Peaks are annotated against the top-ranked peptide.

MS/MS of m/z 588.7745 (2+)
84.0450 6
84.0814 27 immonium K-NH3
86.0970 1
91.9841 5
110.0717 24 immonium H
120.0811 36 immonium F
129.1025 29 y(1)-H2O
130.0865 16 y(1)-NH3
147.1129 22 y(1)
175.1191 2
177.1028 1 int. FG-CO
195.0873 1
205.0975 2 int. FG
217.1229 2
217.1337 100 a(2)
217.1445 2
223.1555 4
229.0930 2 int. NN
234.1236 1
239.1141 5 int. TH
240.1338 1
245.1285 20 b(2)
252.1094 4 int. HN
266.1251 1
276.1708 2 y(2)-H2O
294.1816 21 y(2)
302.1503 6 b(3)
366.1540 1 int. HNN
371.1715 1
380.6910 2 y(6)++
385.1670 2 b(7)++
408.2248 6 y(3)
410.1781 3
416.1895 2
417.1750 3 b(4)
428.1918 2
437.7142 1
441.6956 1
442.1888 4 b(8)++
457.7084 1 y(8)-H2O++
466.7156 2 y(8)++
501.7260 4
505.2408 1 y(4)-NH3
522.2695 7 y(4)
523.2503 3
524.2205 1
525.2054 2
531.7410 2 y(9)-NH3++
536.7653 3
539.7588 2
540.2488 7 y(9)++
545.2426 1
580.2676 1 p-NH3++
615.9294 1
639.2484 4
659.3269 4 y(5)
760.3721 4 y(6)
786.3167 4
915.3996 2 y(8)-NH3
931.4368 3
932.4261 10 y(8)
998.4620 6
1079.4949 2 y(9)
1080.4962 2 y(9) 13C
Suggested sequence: PFGDTHNNFK [0.99]
Modified residues: none | Formula: C53H73N15O16 | Calculated mass: 1175.5360 Da | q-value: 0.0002

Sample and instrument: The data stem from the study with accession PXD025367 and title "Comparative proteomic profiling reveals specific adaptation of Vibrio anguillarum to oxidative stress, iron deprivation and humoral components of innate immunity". The study examines how the fish pathogen Vibrio anguillarum adapts its proteome to conditions mimicking vibriosis: growth phase, oxidative stress, iron limitation and exposure to salmon serum (complement). Cell pellets and secretomes were profiled by label-free proteomics. Experimental condition: organism: Vibrio anguillarum. Cleaved with trypsin. The spectra come from Q Exactive, and fragmentation was by HCD.